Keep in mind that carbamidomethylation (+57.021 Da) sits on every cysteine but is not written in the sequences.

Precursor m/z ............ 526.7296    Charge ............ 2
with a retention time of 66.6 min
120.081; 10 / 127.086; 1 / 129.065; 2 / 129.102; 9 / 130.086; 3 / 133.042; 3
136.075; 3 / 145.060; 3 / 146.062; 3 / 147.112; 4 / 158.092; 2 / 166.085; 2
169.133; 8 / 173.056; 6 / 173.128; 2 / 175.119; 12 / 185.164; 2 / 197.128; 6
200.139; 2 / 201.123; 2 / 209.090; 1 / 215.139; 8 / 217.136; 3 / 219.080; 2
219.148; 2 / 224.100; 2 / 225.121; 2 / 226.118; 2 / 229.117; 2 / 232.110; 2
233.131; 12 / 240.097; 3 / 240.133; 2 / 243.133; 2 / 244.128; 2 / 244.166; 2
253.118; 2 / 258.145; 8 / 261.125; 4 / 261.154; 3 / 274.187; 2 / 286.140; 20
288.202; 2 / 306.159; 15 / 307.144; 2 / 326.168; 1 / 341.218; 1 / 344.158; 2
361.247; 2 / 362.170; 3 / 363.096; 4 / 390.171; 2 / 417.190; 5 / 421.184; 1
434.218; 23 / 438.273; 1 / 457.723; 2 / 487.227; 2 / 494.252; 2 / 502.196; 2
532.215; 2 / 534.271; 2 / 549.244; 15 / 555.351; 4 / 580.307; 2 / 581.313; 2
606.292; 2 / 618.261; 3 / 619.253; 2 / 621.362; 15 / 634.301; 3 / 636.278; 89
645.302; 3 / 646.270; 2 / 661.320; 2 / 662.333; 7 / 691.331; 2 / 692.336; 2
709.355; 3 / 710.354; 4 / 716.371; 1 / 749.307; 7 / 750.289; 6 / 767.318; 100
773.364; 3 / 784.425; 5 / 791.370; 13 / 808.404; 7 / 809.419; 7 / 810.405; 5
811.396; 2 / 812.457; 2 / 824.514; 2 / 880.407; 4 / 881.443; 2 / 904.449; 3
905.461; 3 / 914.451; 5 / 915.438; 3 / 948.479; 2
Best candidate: DGLMSDCVR
Match confidence: very high, 99%
Mods: only the fixed ones
Monoisotopic mass: 1051.4427 Da
Error: +1.9 ppm
Bond coverage: 7 of 8
Protein match: Torsin-3A (TOR3A, Q9H497)
Organism: Homo sapiens
Peaks accounted for:
y1 +R	175.12
y2 +V	274.19
y3 +C	434.22
y4 +D	549.24
y5 +S	636.28
y6 +M	767.32
y7 +L	880.41
b2 +DG	173.06
b3 +L	286.14
y1-NH3	158.09
y3-NH3	417.19
y4-NH3	532.22
y5-H2O	618.26
y5-NH3	619.25
y6-H2O	749.31
y6-NH3	750.29
a2	145.06
a3	258.15
MS internal	219.08
SDC internal	363.10
imm. C(cam)	133.04

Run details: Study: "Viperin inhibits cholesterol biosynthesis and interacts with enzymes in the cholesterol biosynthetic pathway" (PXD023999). Sample: Homo sapiens. Recorded for this sample: strain: HEK293T; material: cells; genotype: 3x-FLAG-viperin overexpression; treatment: anti-FLAG pull-down; extract: anti-FLAG immunoprecipitation. The protein sample was treated with trypsin for digestion. Instrument and fragmentation method: Orbitrap Fusion, HCD.